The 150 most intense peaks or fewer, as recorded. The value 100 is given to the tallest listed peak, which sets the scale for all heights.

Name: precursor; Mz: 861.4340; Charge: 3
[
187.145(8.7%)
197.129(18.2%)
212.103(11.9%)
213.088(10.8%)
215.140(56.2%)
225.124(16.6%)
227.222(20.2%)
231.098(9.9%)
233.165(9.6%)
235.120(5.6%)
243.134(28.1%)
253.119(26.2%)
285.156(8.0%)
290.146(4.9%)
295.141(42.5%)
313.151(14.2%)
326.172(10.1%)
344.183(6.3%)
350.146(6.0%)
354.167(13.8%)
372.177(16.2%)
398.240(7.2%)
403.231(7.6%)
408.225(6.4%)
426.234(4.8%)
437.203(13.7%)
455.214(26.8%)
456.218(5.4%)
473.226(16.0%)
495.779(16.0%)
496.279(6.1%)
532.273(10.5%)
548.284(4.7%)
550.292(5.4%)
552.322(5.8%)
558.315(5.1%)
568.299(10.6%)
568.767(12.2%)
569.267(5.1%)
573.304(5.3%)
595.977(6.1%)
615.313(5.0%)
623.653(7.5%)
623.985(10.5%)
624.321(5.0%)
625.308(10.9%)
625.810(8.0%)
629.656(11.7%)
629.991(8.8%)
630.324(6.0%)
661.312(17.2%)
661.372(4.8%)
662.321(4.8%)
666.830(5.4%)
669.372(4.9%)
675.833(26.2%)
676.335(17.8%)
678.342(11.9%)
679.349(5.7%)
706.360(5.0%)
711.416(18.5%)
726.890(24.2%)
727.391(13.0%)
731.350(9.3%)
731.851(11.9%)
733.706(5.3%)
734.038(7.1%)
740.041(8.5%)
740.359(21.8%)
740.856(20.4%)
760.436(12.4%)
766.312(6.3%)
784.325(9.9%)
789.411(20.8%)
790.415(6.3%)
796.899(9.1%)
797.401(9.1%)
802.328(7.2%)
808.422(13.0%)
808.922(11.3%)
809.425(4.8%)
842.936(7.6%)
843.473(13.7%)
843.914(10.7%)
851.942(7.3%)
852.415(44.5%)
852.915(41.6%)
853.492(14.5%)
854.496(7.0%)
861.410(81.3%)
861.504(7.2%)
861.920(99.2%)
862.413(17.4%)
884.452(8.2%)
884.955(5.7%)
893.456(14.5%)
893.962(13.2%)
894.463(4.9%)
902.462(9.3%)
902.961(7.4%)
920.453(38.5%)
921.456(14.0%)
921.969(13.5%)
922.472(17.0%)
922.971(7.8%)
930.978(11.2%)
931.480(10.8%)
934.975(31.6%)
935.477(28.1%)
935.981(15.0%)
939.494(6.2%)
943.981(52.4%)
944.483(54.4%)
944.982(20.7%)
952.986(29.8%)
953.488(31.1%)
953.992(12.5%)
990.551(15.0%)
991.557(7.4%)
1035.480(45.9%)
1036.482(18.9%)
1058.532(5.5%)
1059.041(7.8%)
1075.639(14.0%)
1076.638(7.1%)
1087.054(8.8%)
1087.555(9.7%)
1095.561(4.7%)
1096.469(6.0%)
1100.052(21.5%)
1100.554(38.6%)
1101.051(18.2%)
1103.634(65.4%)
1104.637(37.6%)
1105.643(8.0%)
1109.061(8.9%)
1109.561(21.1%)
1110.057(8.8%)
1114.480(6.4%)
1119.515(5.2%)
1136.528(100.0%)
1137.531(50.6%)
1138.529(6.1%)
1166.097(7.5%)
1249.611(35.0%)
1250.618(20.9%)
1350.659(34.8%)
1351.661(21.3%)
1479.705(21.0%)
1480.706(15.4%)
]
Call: RVILNDAAHLPHDYSTTPGGTLFS
Posterior probability: 90%
Mods: none | Formula: C115H176N32O36 | Source protein: Eukaryotic translation initiation factor 4E-binding protein 1 (eif4ebp1, Q6PFS8) | Position in protein: 18-41 | Organism: Danio rerio | Measured neutral mass: 2581.280 Da | Order not shown by the fragments: R1-D6, P11-H12, P18-G20, F23-S24
Marked peaks: {"253.119": "y2 +FS", "678.342": "y7", "711.416": "b6", "853.492": "b8 +AA", "990.551": "b9 +H", "495.779": "b9(2+)", "1103.634": "b10 +L", "552.322": "b10(2+)", "669.372": "b12(2+) +PH", "726.890": "b13(2+) +D", "808.422": "b14(2+) +Y", "851.942": "b15(2+) +S", "902.462": "b16(2+) +T", "952.986": "b17(2+) +T", "1058.532": "b20(2+) +PGG", "1109.061": "b21(2+) +T", "233.165": "b4-NH3(2+)", "842.936": "b15-H2O(2+)", "893.456": "b16-H2O(2+)", "943.981": "b17-H2O(2+)", "1100.052": "b21-H2O(2+)", "1100.554": "b21-NH3(2+)", "1075.639": "a10", "212.103": "PGG internal", "313.151": "TPGG internal", "350.146": "PHD internal", "426.234": "PGGTL internal", "573.304": "PGGTLF internal", "496.279": "b9(2+) M+1", "679.349": "y7 M+1", "727.391": "b13(2+) M+1", "808.922": "b14(2+) M+1", "809.425": "b14(2+) M+2", "854.496": "b8 M+1", "893.962": "b16-H2O(2+) M+1", "894.463": "b16-H2O(2+) M+2", "902.961": "b16(2+) M+1", "944.483": "b17-H2O(2+) M+1", "944.982": "b17-H2O(2+) M+2", "953.488": "b17(2+) M+1", "953.992": "b17(2+) M+2", "991.557": "b9 M+1", "1059.041": "b20(2+) M+1", "1076.638": "a10 M+1", "1101.051": "b21-NH3(2+) M+1", "1104.637": "b10 M+1", "1105.643": "b10 M+2", "1109.561": "b21(2+) M+1", "1110.057": "b21(2+) M+2"}

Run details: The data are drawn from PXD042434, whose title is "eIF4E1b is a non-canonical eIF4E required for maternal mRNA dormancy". Organism: Danio rerio. The study asks how the germline-specific cap-binding protein eIF4E1b stores and represses maternal mRNAs in zebrafish. Interaction partners were identified by anti-GFP immunoprecipitation with mass spectrometry from oocytes and embryos expressing GFP-tagged eIF4E1b or eIF4E1c, with wild-type lysates as bead controls. TMT proteomics of embryo stages and proteomics of mutant gonads were also performed. Protein digestion was performed with trypsin. Acquired with HCD fragmentation.